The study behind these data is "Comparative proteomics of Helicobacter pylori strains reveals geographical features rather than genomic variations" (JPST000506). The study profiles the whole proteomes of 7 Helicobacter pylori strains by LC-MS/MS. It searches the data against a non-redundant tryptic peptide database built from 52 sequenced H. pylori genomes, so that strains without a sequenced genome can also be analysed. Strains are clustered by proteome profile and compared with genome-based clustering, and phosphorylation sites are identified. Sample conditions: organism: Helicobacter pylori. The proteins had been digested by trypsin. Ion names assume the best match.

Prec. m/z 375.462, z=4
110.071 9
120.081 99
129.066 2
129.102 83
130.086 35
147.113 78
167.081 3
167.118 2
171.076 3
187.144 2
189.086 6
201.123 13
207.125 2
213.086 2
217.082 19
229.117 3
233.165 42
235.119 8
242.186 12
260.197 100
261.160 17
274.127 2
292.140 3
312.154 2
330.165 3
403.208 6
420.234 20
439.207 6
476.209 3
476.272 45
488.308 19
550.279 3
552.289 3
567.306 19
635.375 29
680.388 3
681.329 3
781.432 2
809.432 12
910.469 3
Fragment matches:
- 147.113: y1 +K
- 260.197: y2 +L
- 476.272: y4 +TD
- 420.234: b4
- 567.306: b5 +F
- 680.388: b6 +L
- 809.432: b7 +E
- 910.469: b8 +T
- 129.102: y1-H2O
- 130.086: y1-NH3
- 242.186: y2-H2O
- 403.208: b4-NH3
- 550.279: b5-NH3
- 781.432: a7
- 189.086: int TD-CO
- 201.123: int DL-CO
- 207.125: int PH-CO
- 217.082: int TD
- 229.117: int DL
- 233.165: int FL-CO
- 235.119: int PH
- 261.160: int FL
- 292.140: int GPH
- 312.154: int ITD-H2O
- 330.165: int ITD
- 439.207: int GPHF
- 110.071: imm. H
- 120.081: imm. F
Sequence: KGPHFLETITDLK
Posterior probability: 99%
Chemical formula: C69H111N17O20
Theoretical neutral mass: 1497.8191 Da
Intensity explained: 90%
Protein: Uroporphyrinogen decarboxylase (hemE, O25325)
Protein positions: 89-101
Organism: Helicobacter pylori